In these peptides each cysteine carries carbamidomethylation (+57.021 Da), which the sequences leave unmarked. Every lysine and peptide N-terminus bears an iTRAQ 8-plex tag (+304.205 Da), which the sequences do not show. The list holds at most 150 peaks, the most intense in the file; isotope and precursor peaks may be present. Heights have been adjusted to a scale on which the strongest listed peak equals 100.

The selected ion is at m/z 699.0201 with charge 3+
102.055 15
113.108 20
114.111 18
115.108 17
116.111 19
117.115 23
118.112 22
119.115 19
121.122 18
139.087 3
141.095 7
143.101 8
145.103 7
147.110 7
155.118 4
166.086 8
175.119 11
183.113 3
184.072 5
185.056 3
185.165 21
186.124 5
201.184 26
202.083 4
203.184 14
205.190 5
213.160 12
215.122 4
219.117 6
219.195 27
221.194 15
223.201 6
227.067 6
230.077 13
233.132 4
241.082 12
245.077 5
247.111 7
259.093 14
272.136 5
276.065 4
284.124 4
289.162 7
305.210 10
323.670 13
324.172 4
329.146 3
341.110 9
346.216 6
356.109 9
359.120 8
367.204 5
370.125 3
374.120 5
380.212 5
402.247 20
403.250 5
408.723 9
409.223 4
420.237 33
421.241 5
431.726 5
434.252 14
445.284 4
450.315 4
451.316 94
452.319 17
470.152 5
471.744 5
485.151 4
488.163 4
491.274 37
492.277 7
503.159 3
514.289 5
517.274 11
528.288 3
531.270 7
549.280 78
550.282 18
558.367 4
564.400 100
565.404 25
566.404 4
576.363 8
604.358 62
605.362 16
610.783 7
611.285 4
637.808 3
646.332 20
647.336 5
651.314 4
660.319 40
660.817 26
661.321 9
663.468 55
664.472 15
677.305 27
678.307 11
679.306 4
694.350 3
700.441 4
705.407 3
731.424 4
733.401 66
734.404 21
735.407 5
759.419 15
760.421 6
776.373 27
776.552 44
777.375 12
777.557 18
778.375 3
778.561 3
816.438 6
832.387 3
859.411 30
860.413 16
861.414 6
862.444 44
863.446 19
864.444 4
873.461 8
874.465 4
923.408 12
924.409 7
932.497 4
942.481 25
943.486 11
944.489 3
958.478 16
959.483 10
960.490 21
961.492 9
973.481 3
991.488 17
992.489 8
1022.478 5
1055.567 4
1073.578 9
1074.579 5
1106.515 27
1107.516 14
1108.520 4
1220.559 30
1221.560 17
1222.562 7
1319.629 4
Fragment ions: 175.119 y1+ +R; 289.162 y2+ +N; 402.247 y3+ +I; 517.274 y4+ +D; 677.305 y5+ +C; 776.373 y6+ +V; 923.408 y7+ +M[+15.9949]; 1022.478 y8+ +V; 434.252 b1+ +E; 549.280 b2+ +D; 646.332 b3+ +P; 759.419 b4+ +L; 816.438 b5+ +G; 873.461 b6+ +G; 960.490 b7+ +S; 1073.578 b8+ +L; 272.136 y2-NH3+; 859.411 y7-CH4SO+; 958.478 y8-CH4SO+; 531.270 b2-H2O+; 942.481 b7-H2O+; 1055.567 b8-H2O+; 731.424 a4+; 932.497 a7+; 184.072 internal GGS-H2O; 202.083 internal GGS; 102.055 Imm-E; 305.210 tag ion; 113.108 tag reporter; 114.111 tag reporter; 115.108 tag reporter; 116.111 tag reporter; 117.115 tag reporter; 118.112 tag reporter; 119.115 tag reporter; 121.122 tag reporter; 403.250 y3+ iso1; 550.282 b2+ iso1; 647.336 b3+ iso1; 678.307 y5+ iso1; 679.306 y5+ iso2; 760.421 b4+ iso1; 777.375 y6+ iso1; 778.375 y6+ iso2; 860.413 y7-CH4SO+ iso1; 861.414 y7-CH4SO+ iso2; 874.465 b6+ iso1; 924.409 y7+ iso1; 943.486 b7-H2O+ iso1; 944.489 b7-H2O+ iso2; 959.483 y8-CH4SO+ iso1; 961.492 b7+ iso1; 1074.579 b8+ iso1
Peptide call: EDPLGGSLVM[+15.9949]VCDINR (confidence 99%)
Molecular formula: C80[13C]7H147N24[15N]O30S2
Monoisotopic mass: 2094.0392 Da
Explained intensity: 35%
Order not fixed by the main ion series: none

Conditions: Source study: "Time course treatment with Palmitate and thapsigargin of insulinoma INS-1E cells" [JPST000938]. The origin of the sample is Rattus rattus. Sample details: material: INS-1E insulinoma cells; strain: INS-1E. The proteins underwent trypsin digestion. Precursors were fragmented using HCD; instrument: LTQ Orbitrap Velos.